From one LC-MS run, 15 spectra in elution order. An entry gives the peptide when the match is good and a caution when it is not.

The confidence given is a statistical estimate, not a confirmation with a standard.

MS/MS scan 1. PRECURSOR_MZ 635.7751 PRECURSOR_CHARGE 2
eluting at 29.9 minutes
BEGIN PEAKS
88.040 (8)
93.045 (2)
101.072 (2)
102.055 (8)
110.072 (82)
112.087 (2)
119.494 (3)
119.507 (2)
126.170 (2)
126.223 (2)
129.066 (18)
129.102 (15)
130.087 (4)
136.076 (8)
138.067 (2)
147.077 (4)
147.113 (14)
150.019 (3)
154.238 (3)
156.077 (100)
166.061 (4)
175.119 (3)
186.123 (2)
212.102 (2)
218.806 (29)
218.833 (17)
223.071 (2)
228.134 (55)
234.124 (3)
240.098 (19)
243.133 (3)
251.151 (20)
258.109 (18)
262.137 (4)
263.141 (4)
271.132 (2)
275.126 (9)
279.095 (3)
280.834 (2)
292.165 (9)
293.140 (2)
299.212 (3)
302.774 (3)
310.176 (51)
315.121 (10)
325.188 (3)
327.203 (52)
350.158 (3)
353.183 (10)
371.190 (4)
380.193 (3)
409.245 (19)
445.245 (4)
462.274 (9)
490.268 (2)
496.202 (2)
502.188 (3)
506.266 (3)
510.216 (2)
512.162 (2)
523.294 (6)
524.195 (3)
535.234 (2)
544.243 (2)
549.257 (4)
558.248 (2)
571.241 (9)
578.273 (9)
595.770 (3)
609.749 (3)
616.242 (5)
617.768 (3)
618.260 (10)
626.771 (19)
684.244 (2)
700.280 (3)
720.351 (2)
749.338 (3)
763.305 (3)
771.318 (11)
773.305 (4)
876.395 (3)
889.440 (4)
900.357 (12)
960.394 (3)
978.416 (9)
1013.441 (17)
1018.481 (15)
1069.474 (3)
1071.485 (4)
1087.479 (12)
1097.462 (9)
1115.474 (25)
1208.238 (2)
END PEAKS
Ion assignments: 156.077: y1 +H; 350.158: y3 +GH; 549.257: y5 +AQ; 700.280: y6 +E[+21.9819]; 771.318: y7 +A; 900.357: y8 +E; 1013.441: y9 +L; 258.109: b2 +EQ; 371.190: b3 +L; 978.416: b9; 1115.474: b10 +H; 138.067: y1-H2O; 275.126: y2-H2O; 240.098: b2-H2O; 353.183: b3-H2O; 1097.462: b10-H2O; 102.055: a1; 1087.479: a10; 626.771: precursor-H2O++; 223.071: AE[+21.9819] internal; 243.133: LE internal; 101.072: Q immonium; 110.072: H immonium
Rank 1: EQLEAEAQGHH plus a sodium ion in place of a proton (+21.982 Da), site not determined
Confidence: fairly confident, 90%
Taxon: Drosophila melanogaster
Observed mass: 1269.536 Da

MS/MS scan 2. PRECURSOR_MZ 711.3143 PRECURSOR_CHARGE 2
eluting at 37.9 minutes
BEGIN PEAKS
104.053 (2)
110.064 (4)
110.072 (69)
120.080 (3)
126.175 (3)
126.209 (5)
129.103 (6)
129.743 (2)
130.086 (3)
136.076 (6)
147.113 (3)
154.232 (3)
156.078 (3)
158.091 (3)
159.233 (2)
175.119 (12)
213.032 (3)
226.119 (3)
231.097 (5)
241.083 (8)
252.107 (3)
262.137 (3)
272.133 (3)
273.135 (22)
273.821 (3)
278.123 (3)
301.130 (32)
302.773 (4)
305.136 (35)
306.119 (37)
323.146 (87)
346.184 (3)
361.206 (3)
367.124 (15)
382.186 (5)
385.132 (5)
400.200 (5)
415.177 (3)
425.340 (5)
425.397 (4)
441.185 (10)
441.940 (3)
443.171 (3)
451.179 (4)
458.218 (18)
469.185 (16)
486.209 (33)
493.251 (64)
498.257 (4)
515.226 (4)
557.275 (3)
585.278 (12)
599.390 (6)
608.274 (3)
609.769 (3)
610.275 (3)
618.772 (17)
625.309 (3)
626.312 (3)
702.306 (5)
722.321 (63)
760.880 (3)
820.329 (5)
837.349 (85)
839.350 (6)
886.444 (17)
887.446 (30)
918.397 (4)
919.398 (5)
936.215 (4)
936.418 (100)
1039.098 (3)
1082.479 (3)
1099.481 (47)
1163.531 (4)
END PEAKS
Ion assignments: 175.119: y1 +R; 346.184: y3 +GN; 493.251: y4 +F; 608.274: y5 +D; 722.321: y7 +GG; 837.349: y8 +N[+0.9840]; 936.418: y9 +V; 1099.481: y10 +Y; 618.772: y11++ +H; 323.146: b3 +ANH; 486.209: b4 +Y; 585.278: b5 +V; 272.133: y2-NH3; 820.329: y8-NH3; 919.398: y9-NH3; 609.769: y11-H2O++; 305.136: b3-H2O; 306.119: b3-NH3; 469.185: b4-NH3; 158.091: a2; 702.306: precursor-H2O++; 252.107: NH internal; 273.135: HY-CO internal; 301.130: HY internal; 400.200: HYV internal; 515.226: HYVN[+0.9840] internal; 110.072: H immonium; 120.080: F immonium; 136.076: Y immonium; 610.275: y11-H2O++ M+1
Rank 1: ANHYVN[+0.9840]GGDFGNR
Confidence: confident, 99%
Mods: deamidation on N6
Mass error: +1.4 ppm
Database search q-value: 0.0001
Taxon: Drosophila melanogaster
Observed mass: 1420.614 Da

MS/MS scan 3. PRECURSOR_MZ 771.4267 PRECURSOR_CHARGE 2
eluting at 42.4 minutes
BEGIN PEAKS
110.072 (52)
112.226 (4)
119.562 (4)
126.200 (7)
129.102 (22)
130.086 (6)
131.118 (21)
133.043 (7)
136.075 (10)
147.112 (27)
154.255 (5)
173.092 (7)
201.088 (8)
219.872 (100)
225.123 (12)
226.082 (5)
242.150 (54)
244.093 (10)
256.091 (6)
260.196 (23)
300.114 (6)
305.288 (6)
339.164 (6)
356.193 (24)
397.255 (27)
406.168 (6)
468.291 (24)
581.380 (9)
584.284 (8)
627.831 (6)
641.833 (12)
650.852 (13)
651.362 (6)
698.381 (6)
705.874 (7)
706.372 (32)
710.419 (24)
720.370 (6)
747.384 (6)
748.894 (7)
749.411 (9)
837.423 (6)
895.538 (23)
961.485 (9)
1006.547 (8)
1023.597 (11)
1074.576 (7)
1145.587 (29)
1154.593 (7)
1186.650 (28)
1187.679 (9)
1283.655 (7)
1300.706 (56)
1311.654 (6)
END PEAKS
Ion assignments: 147.112: y1 +K; 260.196: y2 +L; 397.255: y3 +H; 468.291: y4 +A; 581.380: y5 +I; 710.419: y6 +E; 895.538: y7 +K[+57.0215]; 1023.597: y8 +Q; 1186.650: y9 +Y; 1300.706: y10 +N; 650.852: y10++; 242.150: b2 +IQ; 356.193: b3 +N; 961.485: b7; 1074.576: b8 +I; 1145.587: b9 +A; 641.833: b10++ +H; 698.381: b11++ +L; 129.102: y1-H2O; 130.086: y1-NH3; 1283.655: y10-NH3; 705.874: y11-H2O++; 706.372: y11-NH3++; 225.123: b2-NH3; 339.164: b3-NH3; 110.072: H immonium; 136.075: Y immonium
Rank 1: IQNYQK[+57.0215]EIAHLK
Confidence: leaning, 75%
Observed mass: 1540.839 Da

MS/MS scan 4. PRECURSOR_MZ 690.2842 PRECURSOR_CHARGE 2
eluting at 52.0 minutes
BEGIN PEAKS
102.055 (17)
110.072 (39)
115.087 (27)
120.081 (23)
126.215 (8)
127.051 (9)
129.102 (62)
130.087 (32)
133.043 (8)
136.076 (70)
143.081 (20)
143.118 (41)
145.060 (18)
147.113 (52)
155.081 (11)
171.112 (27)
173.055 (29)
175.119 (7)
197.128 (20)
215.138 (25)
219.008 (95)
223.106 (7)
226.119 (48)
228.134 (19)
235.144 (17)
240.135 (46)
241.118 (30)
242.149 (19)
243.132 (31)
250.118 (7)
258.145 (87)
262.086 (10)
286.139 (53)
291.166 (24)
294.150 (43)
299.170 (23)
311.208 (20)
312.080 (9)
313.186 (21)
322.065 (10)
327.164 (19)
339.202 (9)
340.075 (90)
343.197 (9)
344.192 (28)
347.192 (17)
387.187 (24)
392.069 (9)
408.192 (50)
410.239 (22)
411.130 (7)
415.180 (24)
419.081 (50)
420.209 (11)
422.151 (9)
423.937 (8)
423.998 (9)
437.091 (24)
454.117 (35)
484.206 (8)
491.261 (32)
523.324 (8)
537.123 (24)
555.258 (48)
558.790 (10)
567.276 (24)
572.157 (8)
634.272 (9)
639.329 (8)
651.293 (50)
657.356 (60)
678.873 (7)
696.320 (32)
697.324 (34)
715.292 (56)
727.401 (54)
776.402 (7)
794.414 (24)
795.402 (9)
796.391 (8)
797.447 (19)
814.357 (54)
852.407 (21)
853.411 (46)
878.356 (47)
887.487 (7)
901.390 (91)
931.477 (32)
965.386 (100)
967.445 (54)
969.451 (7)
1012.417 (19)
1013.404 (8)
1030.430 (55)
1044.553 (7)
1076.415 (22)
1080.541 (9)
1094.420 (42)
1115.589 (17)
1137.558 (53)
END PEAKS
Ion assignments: 147.113: y1 +K; 294.150: y2 +M[+15.9949]; 408.192: y3 +N; 555.258: y4 +F; 715.292: y5 +C[+57.0215]; 878.356: y6 +Y; 965.386: y7 +S; 1094.420: y8 +E; 173.055: b2 +N[+0.9840]G; 286.139: b3 +L; 415.180: b4 +E; 129.102: y1-H2O; 130.087: y1-NH3; 344.192: y3-CH4SO; 491.261: y4-CH4SO; 651.293: y5-CH4SO; 814.357: y6-CH4SO; 901.390: y7-CH4SO; 1030.430: y8-CH4SO; 1076.415: y8-H2O; 484.206: b5-H2O; 145.060: a2; 258.145: a3; 387.187: a4; 422.151: C[+57.0215]FN internal; 102.055: E immonium; 120.081: F immonium; 133.043: C(cam) immonium; 136.076: Y immonium
Rank 1: N[+0.9840]GLESYC[+57.0215]FNM[+15.9949]K
Confidence: confident, 98%
Mods: deamidation on N1, carbamidomethylation on C7 and oxidation on M10
Mass error: +0.4 ppm
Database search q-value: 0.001
Taxon: Drosophila melanogaster
Observed mass: 1378.554 Da

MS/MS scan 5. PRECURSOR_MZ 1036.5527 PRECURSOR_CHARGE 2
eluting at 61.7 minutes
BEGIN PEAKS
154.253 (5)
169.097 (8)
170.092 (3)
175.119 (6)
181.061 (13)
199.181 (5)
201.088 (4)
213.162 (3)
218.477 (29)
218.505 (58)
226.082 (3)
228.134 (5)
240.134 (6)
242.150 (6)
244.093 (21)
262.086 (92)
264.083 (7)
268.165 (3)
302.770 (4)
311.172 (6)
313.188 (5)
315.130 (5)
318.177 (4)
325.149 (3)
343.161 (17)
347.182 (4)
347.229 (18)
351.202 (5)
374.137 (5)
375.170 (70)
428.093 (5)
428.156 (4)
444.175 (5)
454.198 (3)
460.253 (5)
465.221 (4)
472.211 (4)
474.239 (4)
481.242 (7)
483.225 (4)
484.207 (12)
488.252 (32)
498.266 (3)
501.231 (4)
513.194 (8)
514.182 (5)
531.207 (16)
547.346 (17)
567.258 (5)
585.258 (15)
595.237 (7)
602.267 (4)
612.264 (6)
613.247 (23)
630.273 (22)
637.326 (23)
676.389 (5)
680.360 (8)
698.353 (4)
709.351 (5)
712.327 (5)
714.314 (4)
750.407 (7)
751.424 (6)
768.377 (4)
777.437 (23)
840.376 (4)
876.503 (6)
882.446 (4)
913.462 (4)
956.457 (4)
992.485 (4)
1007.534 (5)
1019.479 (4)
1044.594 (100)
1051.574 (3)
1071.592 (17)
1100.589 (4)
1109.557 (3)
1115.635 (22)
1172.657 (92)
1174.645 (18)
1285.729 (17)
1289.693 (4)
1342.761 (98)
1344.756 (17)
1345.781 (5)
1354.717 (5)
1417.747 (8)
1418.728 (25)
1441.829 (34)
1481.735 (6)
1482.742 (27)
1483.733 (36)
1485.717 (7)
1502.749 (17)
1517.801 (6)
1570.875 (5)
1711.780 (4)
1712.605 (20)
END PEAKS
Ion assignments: 347.229: y3 +SLK; 547.346: y5 +SI; 676.389: y6 +E; 777.437: y7 +T; 876.503: y8 +V; 1044.594: y10 +PA; 1115.635: y11 +A; 1172.657: y12 +G; 1285.729: y13 +L; 1342.761: y14 +G; 1441.829: y15 +V; 1570.875: y16 +E; 501.231: b5; 630.273: b6 +E; 169.097: b2-H2O; 240.134: b3-H2O; 483.225: b5-H2O; 484.207: b5-NH3; 612.264: b6-H2O; 613.247: b6-NH3; 228.134: GLG internal; 242.150: LGA internal; 268.165: PAV internal; 315.130: AEN internal; 325.149: NEV-H2O internal; 343.161: NEV internal; 444.175: AENE internal
Rank 1: VSAENEVGLGAPAVTESISLK isolated at M+1
Confidence: confident, 99%
Mods: none
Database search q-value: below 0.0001
Taxon: Drosophila melanogaster
Observed mass: 2071.091 Da (M+1 peak)

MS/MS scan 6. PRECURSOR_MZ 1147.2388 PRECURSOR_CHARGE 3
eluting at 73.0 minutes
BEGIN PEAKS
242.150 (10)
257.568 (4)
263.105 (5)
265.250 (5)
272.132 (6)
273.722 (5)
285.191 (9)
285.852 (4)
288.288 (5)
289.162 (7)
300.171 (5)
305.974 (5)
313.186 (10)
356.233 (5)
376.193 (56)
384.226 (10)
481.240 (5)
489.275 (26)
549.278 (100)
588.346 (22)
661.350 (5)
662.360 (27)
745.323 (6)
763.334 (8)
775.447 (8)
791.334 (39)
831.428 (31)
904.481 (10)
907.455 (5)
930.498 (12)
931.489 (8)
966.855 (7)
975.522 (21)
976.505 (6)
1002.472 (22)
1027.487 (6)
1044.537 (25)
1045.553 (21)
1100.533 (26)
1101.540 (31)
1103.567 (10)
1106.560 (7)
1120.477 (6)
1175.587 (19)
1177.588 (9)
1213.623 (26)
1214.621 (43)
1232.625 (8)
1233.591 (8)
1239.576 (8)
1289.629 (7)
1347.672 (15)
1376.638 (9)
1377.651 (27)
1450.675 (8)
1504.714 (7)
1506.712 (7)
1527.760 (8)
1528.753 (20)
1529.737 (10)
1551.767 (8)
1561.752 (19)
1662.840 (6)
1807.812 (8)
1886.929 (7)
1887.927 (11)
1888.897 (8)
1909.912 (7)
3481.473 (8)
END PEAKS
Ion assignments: 289.162: y2 +NR; 549.278: y4 +PY; 662.360: y5 +L; 775.447: y6 +L; 904.481: y7 +E; 975.522: y8 +A; 1103.567: y9 +Q; 1232.625: y10 +E; 1347.672: y11 +D; 1886.929: y16; 1527.760: y27++; 313.186: b4; 384.226: b5 +A; 1551.767: b16; 272.132: y2-NH3; 1214.621: y10-H2O; 481.240: b6-NH3; 285.191: a4; 242.150: AGL internal; 1887.927: y16 M+1
Rank 1: AAGLANFEEGAVGHINPDLTLDEQAELLPYNR isolated at M+2
Confidence: fairly confident, 90%
Mods: none
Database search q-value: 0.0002
Observed mass: 3438.695 Da (M+2 peak)

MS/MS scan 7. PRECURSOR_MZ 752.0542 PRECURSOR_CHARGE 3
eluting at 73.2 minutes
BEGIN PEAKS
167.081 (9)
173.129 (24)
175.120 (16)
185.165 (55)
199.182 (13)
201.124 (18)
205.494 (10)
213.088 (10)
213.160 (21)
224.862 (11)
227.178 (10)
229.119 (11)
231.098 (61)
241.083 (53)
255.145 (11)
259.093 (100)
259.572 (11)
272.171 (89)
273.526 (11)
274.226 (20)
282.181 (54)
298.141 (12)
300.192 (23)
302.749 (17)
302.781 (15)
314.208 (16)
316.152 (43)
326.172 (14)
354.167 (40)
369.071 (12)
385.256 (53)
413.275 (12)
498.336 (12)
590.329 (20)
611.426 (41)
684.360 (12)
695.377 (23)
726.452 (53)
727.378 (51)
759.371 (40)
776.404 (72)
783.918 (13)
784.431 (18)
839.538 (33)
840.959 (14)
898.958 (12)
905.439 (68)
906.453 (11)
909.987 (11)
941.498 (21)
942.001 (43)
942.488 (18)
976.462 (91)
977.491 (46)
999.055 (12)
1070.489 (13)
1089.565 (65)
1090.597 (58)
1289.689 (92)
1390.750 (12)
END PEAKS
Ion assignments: 175.120: y1 +R; 272.171: y2 +P; 385.256: y3 +I; 498.336: y4 +I; 611.426: y5 +L; 726.452: y6 +D; 839.538: y7 +I; 727.378: y12++; 783.918: y13++ +L; 941.498: y16++ +SDL; 259.093: b2 +EE; 255.145: y2-NH3; 695.377: y12-CH4SO++; 241.083: b2-H2O; 354.167: b3-H2O; 231.098: a2; 298.141: ISD-H2O internal; 314.208: LLS internal; 316.152: ISD internal; 942.001: y16++ M+1
Rank 1: EEISDLLSM[+15.9949]ENHIDLIIPR isolated at M+1
Confidence: confident, 99%
Mods: oxidation on M9
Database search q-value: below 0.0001
Taxon: Drosophila melanogaster
Observed mass: 2253.141 Da (M+1 peak)

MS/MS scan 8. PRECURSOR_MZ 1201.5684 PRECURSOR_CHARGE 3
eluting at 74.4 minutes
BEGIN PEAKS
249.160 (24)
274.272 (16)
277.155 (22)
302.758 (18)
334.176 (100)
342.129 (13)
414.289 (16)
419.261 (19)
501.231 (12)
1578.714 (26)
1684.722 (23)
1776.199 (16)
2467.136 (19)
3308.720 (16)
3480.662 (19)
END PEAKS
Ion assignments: 1684.722: y14; 1578.714: y28++; 277.155: b2 +YL; 334.176: b3 +G; 249.160: a2; 342.129: PED internal
Rank 1: YLGLPEDVTLVMN[+0.9840]GNISTPFNC[+57.0215]AQHLSEGHC[+57.0215]K
Confidence: tentative, 45%
Other contenders: YLGLPEDVTLVMNGN[+0.9840]ISTPFNC[+57.0215]AQHLSEGHC[+57.0215]K (doubtful, 10%); YLGLPEDVTLVMNGNISTPFNC[+57.0215]AQHLSEGHC[+57.0215]K isolated at M+1 (doubtful, 5%)
Observed mass: 3601.683 Da

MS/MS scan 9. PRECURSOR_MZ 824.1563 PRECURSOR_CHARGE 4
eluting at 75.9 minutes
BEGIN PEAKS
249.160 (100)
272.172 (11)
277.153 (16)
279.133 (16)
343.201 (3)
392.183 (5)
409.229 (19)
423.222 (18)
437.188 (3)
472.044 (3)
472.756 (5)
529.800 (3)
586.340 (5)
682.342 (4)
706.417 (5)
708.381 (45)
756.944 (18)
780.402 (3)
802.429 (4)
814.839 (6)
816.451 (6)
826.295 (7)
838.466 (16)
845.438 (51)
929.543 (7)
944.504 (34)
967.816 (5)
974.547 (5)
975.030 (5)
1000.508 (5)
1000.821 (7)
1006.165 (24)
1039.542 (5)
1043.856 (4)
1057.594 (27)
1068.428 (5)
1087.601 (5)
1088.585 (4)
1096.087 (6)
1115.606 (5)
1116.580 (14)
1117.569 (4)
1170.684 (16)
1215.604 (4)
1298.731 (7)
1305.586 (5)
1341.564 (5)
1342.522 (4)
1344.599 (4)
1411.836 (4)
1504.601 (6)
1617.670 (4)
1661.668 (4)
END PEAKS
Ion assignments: 272.172: y2 +PR; 409.229: y3 +H; 708.381: y6 +GLE; 845.438: y7 +H; 423.222: y7++; 944.504: y8 +V; 472.756: y8++; 1057.594: y9 +L; 1170.684: y10 +L; 1298.731: y11 +Q; 1411.836: y12 +L; 706.417: y12++; 756.944: y13++ +T; 838.466: y14++ +Y; 975.030: y16++ +C[+57.0215]L; 1039.542: y17++ +E; 1096.087: y18++ +L; 967.816: y24+++; 1006.165: y25+++ +D; 1043.856: y26+++ +I; 277.153: b2 +YI; 392.183: b3 +D; 1504.601: b12; 1617.670: b13 +L; 1215.604: b20-H2O++; 249.160: a2; 437.188: C[+57.0215]LY internal
Rank 1: YIDSNEDHQLEC[+57.0215]LYTLQLLVHGLEHPR isolated at M+1
Confidence: fairly confident, 90%
Other contenders: YIDSN[+0.9840]EDHQLEC[+57.0215]LYTLQLLVHGLEHPR (doubtful, 5%)
Mods: carbamidomethylation on C12
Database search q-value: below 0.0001
Taxon: Drosophila melanogaster
Observed mass: 3292.596 Da (M+1 peak)

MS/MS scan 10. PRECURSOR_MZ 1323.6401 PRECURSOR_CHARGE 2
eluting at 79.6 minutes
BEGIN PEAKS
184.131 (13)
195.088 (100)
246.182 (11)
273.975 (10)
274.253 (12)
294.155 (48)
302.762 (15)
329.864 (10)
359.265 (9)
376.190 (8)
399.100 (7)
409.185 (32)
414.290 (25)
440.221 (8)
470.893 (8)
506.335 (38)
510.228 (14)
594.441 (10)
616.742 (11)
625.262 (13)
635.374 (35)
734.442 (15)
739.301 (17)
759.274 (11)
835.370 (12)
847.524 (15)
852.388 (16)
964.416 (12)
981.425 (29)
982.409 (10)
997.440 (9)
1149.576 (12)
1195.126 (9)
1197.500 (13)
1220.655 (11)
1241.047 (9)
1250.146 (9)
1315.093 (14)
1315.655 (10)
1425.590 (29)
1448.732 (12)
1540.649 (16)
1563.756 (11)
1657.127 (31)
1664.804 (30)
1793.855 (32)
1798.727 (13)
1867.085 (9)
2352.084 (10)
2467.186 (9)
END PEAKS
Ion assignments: 246.182: y2 +VK; 359.265: y3 +L; 506.335: y4 +F; 635.374: y5 +E; 734.442: y6 +V; 847.524: y7 +I; 1220.655: y10 +DEE; 1448.732: y12 +EV; 1563.756: y13 +D; 1664.804: y14 +T; 1793.855: y15 +E; 2352.084: y20; 195.088: b2 +GH; 294.155: b3 +V; 409.185: b4 +D; 510.228: b5 +T; 625.262: b6 +D; 739.301: b7 +N; 852.388: b8 +L; 981.425: b9 +E; 1197.500: b11 +TD; 1425.590: b13 +EV; 1540.649: b14 +D; 1798.727: b16 +EE; 835.370: b8-NH3; 964.416: b9-NH3; 997.440: b18-NH3++; 1241.047: b22-H2O++
Rank 1: GHVDTDNLETDEVDEEIVEFLVK isolated at M+1
Confidence: fairly confident, 90%
Mods: none
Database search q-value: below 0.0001
Taxon: Drosophila melanogaster
Observed mass: 2645.266 Da (M+1 peak)

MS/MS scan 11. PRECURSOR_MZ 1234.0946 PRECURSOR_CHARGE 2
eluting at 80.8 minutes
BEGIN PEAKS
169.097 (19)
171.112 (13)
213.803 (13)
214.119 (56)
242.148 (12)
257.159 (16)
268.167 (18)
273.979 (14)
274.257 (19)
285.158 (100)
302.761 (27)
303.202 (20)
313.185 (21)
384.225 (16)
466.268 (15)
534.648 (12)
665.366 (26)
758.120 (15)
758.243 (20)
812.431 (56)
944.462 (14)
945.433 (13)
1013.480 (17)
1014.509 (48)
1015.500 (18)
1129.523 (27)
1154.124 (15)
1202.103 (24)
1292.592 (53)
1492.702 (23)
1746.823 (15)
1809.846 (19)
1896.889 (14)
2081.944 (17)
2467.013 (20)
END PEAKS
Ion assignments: 303.202: y3 +GVK; 466.268: y4 +Y; 665.366: y6 +AQ; 812.431: y7 +F; 1014.509: y9 +AM; 1129.523: y10 +D; 1292.592: y11 +Y; 1492.702: y13 +SL; 1809.846: y16 +GLM[+15.9949]; 1896.889: y17 +S; 2081.944: y19 +GQ; 214.119: b3 +AAA; 285.158: b4 +A; 384.225: b5 +V; 257.159: a4; 171.112: AV internal; 242.148: AAV internal; 313.185: AAAV internal
Rank 1: AAAAVGQSGLM[+15.9949]SLYDAMFAQYGVK isolated at M+2
Confidence: fairly confident, 95%
Mods: oxidation on M11
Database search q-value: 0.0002
Taxon: Drosophila melanogaster
Observed mass: 2466.175 Da (M+2 peak)

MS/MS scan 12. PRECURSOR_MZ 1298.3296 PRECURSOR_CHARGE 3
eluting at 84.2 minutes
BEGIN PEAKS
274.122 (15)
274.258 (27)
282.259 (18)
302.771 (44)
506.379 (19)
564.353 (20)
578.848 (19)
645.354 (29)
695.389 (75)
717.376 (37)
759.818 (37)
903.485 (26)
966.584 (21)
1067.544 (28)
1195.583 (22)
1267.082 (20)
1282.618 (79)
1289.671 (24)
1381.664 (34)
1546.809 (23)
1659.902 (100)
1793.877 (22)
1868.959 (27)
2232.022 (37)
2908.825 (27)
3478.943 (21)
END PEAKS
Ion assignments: 717.376: y6; 903.485: y8 +SV; 1195.583: y10 +EY; 1282.618: y11 +S; 1381.664: y12 +V; 2232.022: y19; 564.353: b5; 695.389: b6 +M; 645.354: b12++; 1659.902: b16; 1868.959: y34-NH3++
Rank 1: HTVLLMPNGVNLVTGIPFEAENYVSEYSVAQEELK isolated at M+2
Confidence: fairly confident, 90%
Mods: none
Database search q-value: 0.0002
Observed mass: 3891.967 Da (M+2 peak)

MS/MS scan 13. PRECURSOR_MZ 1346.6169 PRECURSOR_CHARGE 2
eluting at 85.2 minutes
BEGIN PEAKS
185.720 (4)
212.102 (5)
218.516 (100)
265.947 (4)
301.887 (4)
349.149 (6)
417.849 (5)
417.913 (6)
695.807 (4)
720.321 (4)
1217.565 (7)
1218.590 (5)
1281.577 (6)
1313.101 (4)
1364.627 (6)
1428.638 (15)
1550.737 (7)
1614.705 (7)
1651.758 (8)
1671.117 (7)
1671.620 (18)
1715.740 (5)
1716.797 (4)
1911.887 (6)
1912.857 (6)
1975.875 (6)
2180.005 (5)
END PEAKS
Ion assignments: 720.321: y5; 1281.577: y10; 1428.638: y11 +F; 1614.705: y12 +W; 1715.740: y13 +T; 1975.875: y15 +PY; 349.149: b3 +SFN; 1217.565: y10-CH4SO; 1651.758: y13-CH4SO; 1911.887: y15-CH4SO; 2180.005: y18-CH4SO
Rank 1: SFNVGPNPYTWFTM[+15.9949]EALEETWR isolated at M+1
Confidence: fairly confident, 90%
Mods: oxidation on M14
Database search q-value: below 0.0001
Taxon: Drosophila melanogaster
Observed mass: 2691.219 Da (M+1 peak)

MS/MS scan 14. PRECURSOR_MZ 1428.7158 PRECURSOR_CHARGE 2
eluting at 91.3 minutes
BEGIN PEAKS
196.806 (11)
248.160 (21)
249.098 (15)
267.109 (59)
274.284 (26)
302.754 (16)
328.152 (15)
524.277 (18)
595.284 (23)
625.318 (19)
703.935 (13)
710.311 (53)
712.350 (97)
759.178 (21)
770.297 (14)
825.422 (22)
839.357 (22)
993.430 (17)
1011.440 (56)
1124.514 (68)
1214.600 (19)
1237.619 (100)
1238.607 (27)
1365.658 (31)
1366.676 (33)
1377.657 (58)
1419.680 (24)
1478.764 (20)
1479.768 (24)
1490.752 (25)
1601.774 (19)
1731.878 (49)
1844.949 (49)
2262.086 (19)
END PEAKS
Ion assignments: 248.160: y2 +TK; 524.277: y4 +FE; 625.318: y5 +T; 712.350: y6 +S; 825.422: y7 +L; 1214.600: y10 +QNF; 1377.657: y11 +Y; 1490.752: y12 +L; 1731.878: y14 +LQ; 1844.949: y15 +L; 267.109: b2 +HE; 595.284: b5 +SLQ; 710.311: b6 +D; 839.357: b7 +E; 1011.440: b9 +TA; 1124.514: b10 +L; 1237.619: b11 +L; 1365.658: b12 +Q; 1478.764: b13 +L; 1601.774: y13-NH3; 249.098: b2-H2O; 993.430: b9-H2O; 1419.680: precursor-NH3++; 1479.768: b13 M+1
Rank 1: HESLQDETALLQLYQNFLSTFETK isolated at M+1
Confidence: confident, 99%
Mods: none
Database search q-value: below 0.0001
Taxon: Drosophila melanogaster
Observed mass: 2855.417 Da (M+1 peak)

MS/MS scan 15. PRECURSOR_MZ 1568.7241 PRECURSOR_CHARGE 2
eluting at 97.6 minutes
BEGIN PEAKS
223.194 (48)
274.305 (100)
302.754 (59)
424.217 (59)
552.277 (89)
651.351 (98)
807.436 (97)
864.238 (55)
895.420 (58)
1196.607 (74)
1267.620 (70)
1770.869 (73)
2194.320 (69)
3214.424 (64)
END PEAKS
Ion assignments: 424.217: y3 +YNK; 552.277: y4 +Q; 651.351: y5 +V; 807.436: y7 +GV; 1196.607: y11; 1267.620: y12 +A; 1770.869: y16
Rank 1: DSIENDLDMANFFENLAGNFAGVVQYNK isolated at M+1
Confidence: fairly confident, 85%
Mods: none
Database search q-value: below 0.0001
Observed mass: 3135.434 Da (M+1 peak)

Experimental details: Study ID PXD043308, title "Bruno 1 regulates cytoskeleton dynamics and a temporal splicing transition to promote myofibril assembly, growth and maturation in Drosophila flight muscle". Sampled organism(s): Drosophila melanogaster. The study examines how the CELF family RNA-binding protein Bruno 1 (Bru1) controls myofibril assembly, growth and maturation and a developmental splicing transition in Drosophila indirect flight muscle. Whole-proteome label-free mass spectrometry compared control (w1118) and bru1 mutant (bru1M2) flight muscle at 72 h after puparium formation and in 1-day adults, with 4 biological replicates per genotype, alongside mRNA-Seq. Sample conditions: material: flight muscle. Enzymatic digestion was performed using trypsin. Data were collected with HCD fragmentation on Q Exactive HF.